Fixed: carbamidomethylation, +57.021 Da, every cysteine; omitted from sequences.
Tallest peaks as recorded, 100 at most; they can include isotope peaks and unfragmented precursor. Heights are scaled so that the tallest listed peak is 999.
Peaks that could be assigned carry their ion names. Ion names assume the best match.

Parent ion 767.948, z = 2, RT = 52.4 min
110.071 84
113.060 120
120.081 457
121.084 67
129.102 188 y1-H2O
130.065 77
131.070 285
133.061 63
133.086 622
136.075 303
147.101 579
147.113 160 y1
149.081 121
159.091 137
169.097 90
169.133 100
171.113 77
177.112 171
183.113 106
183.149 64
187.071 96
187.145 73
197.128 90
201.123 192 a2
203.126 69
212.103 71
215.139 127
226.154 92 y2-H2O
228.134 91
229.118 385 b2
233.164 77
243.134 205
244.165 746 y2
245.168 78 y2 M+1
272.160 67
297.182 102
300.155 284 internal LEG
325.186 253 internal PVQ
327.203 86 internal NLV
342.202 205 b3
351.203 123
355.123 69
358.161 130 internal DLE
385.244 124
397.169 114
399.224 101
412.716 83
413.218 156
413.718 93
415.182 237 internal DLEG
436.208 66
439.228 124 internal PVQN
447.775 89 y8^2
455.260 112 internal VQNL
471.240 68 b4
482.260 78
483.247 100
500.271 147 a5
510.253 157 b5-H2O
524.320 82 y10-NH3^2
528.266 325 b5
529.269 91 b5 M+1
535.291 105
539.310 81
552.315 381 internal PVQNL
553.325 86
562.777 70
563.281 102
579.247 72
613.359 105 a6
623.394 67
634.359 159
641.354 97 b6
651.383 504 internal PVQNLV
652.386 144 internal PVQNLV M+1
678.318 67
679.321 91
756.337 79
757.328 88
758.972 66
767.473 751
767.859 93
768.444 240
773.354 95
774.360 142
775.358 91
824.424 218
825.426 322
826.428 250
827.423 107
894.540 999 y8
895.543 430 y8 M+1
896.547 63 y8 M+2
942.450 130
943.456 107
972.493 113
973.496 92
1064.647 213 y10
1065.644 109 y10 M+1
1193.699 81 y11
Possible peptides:
1. LDLEGLPVQNLVPK	99%
Mods: none; Explained intensity: 43%; Bond coverage: 7 of 13; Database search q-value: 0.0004; Measured neutral mass: 1533.881 Da; Stretches of unproven order: L1-D2, P7-V12

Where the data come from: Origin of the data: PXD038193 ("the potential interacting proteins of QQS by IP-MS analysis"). Sampled organism(s): Arabidopsis thaliana. Recorded for this sample: material: anthers; time: flower stage 12-15; genotype: QQS overexpression (35S:QQS-GFP); extract: anti-GFP immunoprecipitation. Digestion protease: trypsin. The fragmentation method was HCD, and the measurements were made on LTQ.